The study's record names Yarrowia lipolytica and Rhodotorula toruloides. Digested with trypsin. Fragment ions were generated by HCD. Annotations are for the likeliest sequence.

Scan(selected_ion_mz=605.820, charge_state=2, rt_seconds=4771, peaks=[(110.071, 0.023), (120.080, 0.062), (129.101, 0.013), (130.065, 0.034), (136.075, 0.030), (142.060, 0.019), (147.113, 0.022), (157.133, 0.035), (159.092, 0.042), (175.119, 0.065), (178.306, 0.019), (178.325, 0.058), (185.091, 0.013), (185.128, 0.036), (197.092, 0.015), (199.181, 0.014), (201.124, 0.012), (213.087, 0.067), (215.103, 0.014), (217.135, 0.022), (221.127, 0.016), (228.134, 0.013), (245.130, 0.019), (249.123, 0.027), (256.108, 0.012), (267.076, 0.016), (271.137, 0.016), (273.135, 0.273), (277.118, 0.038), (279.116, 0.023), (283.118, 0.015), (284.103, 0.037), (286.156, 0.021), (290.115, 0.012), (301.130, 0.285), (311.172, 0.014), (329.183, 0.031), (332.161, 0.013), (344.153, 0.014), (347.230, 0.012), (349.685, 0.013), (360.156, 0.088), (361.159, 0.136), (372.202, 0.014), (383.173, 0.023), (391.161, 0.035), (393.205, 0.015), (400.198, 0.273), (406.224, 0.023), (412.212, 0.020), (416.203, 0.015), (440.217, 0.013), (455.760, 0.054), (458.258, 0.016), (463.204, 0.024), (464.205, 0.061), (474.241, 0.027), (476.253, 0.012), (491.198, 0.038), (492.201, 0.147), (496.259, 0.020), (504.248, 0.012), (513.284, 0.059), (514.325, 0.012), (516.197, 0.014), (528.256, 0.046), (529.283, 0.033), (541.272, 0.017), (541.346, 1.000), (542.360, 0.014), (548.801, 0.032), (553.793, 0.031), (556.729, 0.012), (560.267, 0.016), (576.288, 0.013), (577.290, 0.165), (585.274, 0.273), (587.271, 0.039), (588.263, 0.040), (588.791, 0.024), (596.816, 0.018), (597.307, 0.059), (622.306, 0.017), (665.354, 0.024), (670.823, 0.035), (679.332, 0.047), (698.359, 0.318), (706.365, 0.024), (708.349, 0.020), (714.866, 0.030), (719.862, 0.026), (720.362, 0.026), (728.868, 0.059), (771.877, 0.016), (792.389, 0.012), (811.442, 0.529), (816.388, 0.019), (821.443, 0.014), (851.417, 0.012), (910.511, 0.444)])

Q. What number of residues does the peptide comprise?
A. Number of residues: 10.

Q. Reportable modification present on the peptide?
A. No modification to report.

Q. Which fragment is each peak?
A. imm. H 110.07, imm. W 159.09, y1 175.12, a2 273.14, b2-H2O 283.12, b2-NH3 284.10, internal WV 286.16, b2 301.13, y6++ 349.69, a3 372.20, b3-NH3 383.17, b3 400.20, y7++ 406.22, y8++ 455.76, b4-NH3 496.26, b4 513.28, y4 528.26, y9++ 548.80, y5 585.27, p-H2O++ 596.82, p-NH3++ 597.31, y6 698.36, y7 811.44, y8 910.51

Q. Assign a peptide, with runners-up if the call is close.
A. NWVILGHSER (prob. 99%)

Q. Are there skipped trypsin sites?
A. It has none.